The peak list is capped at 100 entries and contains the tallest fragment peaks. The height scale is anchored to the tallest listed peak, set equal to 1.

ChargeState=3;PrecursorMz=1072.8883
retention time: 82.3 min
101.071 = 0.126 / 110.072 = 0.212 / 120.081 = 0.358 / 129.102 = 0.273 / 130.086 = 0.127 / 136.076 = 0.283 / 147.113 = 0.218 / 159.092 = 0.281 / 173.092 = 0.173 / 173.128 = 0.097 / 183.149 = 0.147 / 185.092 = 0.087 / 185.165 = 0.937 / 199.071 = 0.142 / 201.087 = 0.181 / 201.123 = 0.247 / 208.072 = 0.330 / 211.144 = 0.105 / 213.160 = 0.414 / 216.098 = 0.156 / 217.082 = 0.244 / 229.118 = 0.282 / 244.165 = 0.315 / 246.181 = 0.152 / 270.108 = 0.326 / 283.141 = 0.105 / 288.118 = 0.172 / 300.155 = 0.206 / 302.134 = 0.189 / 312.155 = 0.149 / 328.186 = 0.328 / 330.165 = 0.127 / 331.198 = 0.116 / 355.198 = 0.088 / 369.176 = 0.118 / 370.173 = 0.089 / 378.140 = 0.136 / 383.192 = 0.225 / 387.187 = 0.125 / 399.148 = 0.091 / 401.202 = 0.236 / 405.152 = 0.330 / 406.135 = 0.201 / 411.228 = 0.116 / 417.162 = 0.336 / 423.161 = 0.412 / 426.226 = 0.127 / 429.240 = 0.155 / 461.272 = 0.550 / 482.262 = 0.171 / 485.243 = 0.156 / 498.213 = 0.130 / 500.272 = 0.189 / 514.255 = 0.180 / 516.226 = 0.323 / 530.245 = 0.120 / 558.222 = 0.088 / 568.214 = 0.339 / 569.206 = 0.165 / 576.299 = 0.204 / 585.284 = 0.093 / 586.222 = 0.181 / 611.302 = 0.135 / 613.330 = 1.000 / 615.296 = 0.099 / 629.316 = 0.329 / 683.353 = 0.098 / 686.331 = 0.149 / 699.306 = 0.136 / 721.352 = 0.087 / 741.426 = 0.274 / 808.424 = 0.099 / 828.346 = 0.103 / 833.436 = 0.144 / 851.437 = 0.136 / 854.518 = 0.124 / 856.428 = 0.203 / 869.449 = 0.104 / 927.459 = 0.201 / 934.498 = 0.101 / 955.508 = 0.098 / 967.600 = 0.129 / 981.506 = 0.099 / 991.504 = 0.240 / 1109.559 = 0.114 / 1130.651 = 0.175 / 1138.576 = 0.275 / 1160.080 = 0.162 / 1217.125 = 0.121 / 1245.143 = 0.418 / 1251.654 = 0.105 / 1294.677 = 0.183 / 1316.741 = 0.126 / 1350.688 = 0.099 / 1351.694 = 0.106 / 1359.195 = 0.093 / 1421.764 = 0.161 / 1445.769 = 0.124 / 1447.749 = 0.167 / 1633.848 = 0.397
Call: VIDTAEVGLTTAQFHPDGLIFGTGTVDSQVK
Confidence: 99%
Mods: none
Bonds covered: 18 of 30
Source protein: Pre-mRNA-processing factor 19 (Prp19, Q7KLW9)
Protein's organism: Drosophila melanogaster
Neutral mass: 3215.643 Da
Ion assignments: 101.07 -> imm Q | 110.07 -> imm H | 120.08 -> imm F | 129.10 -> y1-H2O | 130.09 -> y1-NH3 | 147.11 -> y1 | 185.17 -> a2 | 213.16 -> b2 | 216.10 -> internal-GTG | 246.18 -> y2 | 270.11 -> internal-PDG | 288.12 -> internal-DTA | 300.16 -> internal-AEV | 302.13 -> internal-TAE | 312.16 -> internal-IDT-H2O | 328.19 -> b3 | 330.17 -> internal-IDT | 383.19 -> internal-PDGL | 401.20 -> internal-IDTA | 411.23 -> b4-H2O | 417.16 -> internal-DTAE | 429.24 -> b4 | 461.27 -> y4 | 482.26 -> b5-H2O | 500.27 -> b5 | 576.30 -> y5 | 611.30 -> b6-H2O | 629.32 -> b6 | 808.42 -> y16-H2O²⁺ | 833.44 -> y8 | 991.50 -> y10 | 1109.56 -> y21²⁺ | 1138.58 -> y11 | 1160.08 -> y22²⁺ | 1245.14 -> y24²⁺ | 1251.65 -> y12 | 1294.68 -> y25²⁺ | 1350.69 -> y26-NH3²⁺ | 1359.20 -> y26²⁺ | 1421.76 -> y14 | 1633.85 -> y16

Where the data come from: Sampled organism(s): Drosophila melanogaster. Proteins were digested with trypsin. Which instrument and fragmentation? Q Exactive and HCD.